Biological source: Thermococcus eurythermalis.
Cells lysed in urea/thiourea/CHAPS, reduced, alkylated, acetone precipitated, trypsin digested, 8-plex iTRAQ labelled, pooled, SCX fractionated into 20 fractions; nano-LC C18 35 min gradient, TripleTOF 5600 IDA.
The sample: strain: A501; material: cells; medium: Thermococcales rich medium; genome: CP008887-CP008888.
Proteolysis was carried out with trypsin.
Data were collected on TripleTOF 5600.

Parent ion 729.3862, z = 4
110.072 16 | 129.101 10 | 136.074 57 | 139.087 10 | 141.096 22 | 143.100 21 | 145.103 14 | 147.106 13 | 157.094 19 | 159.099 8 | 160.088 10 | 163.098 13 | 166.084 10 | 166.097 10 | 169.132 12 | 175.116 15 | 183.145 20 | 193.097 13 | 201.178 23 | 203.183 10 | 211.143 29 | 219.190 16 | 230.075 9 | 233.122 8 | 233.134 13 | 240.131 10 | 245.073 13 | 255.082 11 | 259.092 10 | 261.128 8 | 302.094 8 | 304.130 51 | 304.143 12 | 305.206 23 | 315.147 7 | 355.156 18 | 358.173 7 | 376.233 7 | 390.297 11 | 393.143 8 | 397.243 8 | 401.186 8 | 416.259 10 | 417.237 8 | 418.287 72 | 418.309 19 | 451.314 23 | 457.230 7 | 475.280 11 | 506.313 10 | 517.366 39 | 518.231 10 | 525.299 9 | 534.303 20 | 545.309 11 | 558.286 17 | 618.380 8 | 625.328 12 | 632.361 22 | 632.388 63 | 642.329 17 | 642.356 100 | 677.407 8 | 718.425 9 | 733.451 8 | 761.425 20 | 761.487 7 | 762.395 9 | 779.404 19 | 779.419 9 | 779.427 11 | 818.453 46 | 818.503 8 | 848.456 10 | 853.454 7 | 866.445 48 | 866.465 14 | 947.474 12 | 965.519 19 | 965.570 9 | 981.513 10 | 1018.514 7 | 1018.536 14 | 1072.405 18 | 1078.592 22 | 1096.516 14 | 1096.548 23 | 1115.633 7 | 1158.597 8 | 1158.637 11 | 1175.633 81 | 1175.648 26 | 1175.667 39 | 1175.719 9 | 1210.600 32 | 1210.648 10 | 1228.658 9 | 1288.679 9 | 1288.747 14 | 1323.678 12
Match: [+304.2054]-LVDEGYDNIGVM[+15.9949]LPLVSHPEQIR
Confidence: almost certain, 99%
PTMs: an iTRAQ 8-plex tag on the N-terminus and oxidation on M12
Theoretical neutral mass: 2913.5213 Da
Share of listed intensity explained: 41%
Backbone bonds with an ion: 18 of 22
Protein: Phosphoenolpyruvate synthase (TEU_06000, A0A097QTV2)
Residues: 613-635
Organism: Thermococcus eurythermalis
Precursor neutral mass: 2913.516 Da
Residues whose order the peaks leave open: L1-V2, G10-M12, Q21-I22
Matched peaks: y(5) (642.36), b(3) (632.39), immonium Y (136.07), internal GVM[+15.9949] (304.13), y(7) (866.45), b(5) (818.45), b(2) (517.37), b(8) (1210.60), y(10) (1175.65), b(7) (1096.55), y(9) (1078.59), b(4) (761.43), internal PLVSH (534.30), y(8) (965.52), immonium H (110.07), y(1) (175.12), y(11) (1288.75), y(5)-NH3 (625.33), b(9) (1323.68), a(1) (390.30), y(10)-NH3 (1158.64), y(4) (545.31), b(6) (981.51), y(3) (416.26), y(6)-NH3 (762.40), y(6) (779.42), internal YDN (393.14), internal PLVS (397.24)